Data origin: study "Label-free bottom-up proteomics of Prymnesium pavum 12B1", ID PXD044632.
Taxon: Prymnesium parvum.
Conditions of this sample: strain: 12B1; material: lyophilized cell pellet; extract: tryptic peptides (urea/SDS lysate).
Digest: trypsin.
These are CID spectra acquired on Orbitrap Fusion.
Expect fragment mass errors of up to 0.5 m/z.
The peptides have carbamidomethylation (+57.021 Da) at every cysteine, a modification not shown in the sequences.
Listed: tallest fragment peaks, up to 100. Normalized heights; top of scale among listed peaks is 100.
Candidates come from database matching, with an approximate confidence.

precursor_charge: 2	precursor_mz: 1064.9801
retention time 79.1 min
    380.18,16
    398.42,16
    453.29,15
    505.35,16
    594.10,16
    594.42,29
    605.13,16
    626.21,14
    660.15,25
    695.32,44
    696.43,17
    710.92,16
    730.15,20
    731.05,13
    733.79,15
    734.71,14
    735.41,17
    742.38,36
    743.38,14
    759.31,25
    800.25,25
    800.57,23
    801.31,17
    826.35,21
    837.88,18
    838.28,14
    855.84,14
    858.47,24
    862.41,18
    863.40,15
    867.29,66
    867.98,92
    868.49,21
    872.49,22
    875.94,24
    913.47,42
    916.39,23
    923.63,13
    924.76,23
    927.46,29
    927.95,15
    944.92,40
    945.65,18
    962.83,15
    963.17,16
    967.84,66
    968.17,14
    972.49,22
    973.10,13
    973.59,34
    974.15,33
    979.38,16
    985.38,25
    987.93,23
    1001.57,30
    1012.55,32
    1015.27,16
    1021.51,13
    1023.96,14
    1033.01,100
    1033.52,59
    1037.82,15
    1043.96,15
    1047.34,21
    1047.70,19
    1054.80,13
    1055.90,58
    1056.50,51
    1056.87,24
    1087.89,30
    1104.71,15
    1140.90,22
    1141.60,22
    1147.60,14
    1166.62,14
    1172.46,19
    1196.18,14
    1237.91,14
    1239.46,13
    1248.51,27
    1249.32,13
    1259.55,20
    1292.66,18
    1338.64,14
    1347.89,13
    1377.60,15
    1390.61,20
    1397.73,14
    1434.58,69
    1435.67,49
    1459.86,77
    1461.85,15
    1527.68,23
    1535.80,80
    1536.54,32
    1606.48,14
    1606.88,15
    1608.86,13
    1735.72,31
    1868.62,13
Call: (+27.99)-IVGPQATGETCDIVM(+15.99)DHGGK
Chance of being right: 0.80
Other candidates: none of these (confidence 0.20)
Neutral mass: 2127.946 Da
Matched peaks:
ion	m/z
y4-H2O	380.18
b5-H2O	505.35
b6	594.42
y6	660.15
b7	695.32
b7 isotope	696.43
b8-NH3	735.41
y7	759.31
y16++	867.98
y8	872.49
y17++	916.39
y18++	944.92
precursor-H2O++	1055.90
y10	1147.60
b12-H2O	1239.46
y11	1248.51
y11 isotope	1249.32
y12	1377.60
y13	1434.58
y13 isotope	1435.67
y14	1535.80